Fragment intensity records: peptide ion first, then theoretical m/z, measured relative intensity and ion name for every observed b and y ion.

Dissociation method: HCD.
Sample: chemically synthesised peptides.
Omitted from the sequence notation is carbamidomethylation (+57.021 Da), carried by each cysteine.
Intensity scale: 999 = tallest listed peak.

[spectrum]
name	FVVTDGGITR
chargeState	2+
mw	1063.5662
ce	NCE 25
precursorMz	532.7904
ProductMz  relative abundance  annotation
175.119  17  y1
247.144  719  b2
276.167  14  y2
346.213  146  b3
360.188  46  y7^2
409.722  119  y8^2
446.272  22  y4
447.260  53  b4
459.256  14  y9^2
503.294  95  y5
562.287  6  b5
618.321  350  y6
619.309  55  b6
719.368  750  y7
818.437  999  y8
917.505  49  y9

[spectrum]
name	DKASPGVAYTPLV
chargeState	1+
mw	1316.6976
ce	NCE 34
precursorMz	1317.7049
ProductMz  relative abundance  annotation
231.170  54  y2
244.129  111  b2
315.166  244  b3
328.223  585  y3
402.198  349  b4
429.271  263  y4
499.251  78  b5
556.273  95  b6
655.341  738  b7
726.378  662  b8
889.441  587  b9
916.514  584  y9
990.489  999  b10
1003.546  66  y10
1074.583  18  y11
1087.542  38  b11
1200.626  126  b12
1202.678  54  y12

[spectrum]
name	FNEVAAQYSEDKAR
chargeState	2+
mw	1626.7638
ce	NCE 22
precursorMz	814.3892
ProductMz  relative abundance  annotation
175.119  125  y1
246.156  62  y2
262.119  281  b2
374.251  386  y3
391.161  710  b3
489.278  124  y4
490.230  365  b4
561.267  237  b5
569.778  113  y10^2
618.321  67  y5
619.312  386  y11^2
632.304  102  b6
683.833  490  y12^2
705.353  378  y6
740.855  192  y13^2
760.362  190  b7
868.416  546  y7
923.426  135  b8
996.474  487  y8
1067.512  699  y9
1138.549  999  y10
1237.617  252  y11
1254.527  131  b11
1366.660  124  y12
1453.659  66  b13

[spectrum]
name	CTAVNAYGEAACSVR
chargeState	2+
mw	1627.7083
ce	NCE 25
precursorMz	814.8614
ProductMz  relative abundance  annotation
175.119  75  y1
262.086  170  b2
333.123  593  b3
361.219  50  y3
432.191  280  b4
521.250  98  y4
546.234  97  b5
592.287  112  y5
599.269  30  y11^2
617.271  172  b6
663.324  160  y6
780.334  63  b7
792.367  102  y7
849.388  740  y8
966.399  28  b9
1012.452  821  y9
1083.489  345  y10
1197.532  999  y11
1296.600  260  y12
1367.637  177  y13

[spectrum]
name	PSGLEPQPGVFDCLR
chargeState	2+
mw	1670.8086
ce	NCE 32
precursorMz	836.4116
ProductMz  relative abundance  annotation
175.119  36  y1
185.092  78  b2
242.114  215  b3
288.203  8  y2
355.198  214  b4
448.234  146  y3
482.239  56  y8^2
484.240  433  b5
581.293  30  b6
594.795  63  y10^2
659.316  6  y11^2
709.352  65  b7
710.329  101  y5
806.404  6  b8
809.397  18  y6
863.426  2  b9
866.419  44  y7
962.494  11  b10
963.472  611  y8
1091.530  37  y9
1109.563  7  b11
1188.583  999  y10
1224.589  6  b12
1317.626  101  y11
1430.710  12  y12
1487.731  25  y13
1574.763  15  y14

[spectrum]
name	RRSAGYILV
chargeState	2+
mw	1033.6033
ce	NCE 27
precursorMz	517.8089
ProductMz  relative abundance  annotation
118.086  115  y1
231.170  306  y2
346.185  102  b6^2
402.727  394  b7^2
459.269  999  b8^2
804.448  196  b7

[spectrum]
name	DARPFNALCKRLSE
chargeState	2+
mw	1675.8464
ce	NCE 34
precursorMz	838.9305
ProductMz  relative abundance  annotation
148.060  28  y1
187.071  51  b2
235.092  21  y2
343.172  218  b3
443.233  9  b8^2
504.278  29  y4
545.787  13  y9^2
619.322  11  y10^2
632.373  25  y5
665.346  78  b11^2
667.848  138  y11^2
701.337  27  b6
721.888  14  b12^2
745.898  34  y12^2
765.404  30  b13^2
781.417  999  y13^2
792.403  34  y6
885.458  75  b8
905.487  34  y7
976.524  50  y8
1045.488  30  b9
1090.567  50  y9
1173.583  30  b10
1237.636  20  y10
1334.688  172  y11

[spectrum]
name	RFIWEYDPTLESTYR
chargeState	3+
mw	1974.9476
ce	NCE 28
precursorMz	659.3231
ProductMz  relative abundance  annotation
175.119  49  y1
366.695  29  b5^2
417.261  127  b3
483.748  586  y8^2
526.262  383  y4
604.790  30  b9^2
655.305  645  y5
732.383  586  b5
768.389  385  y6
869.436  212  y7
895.446  160  b6
966.489  416  y8
1010.473  999  b7
1081.516  60  y9
1208.573  129  b9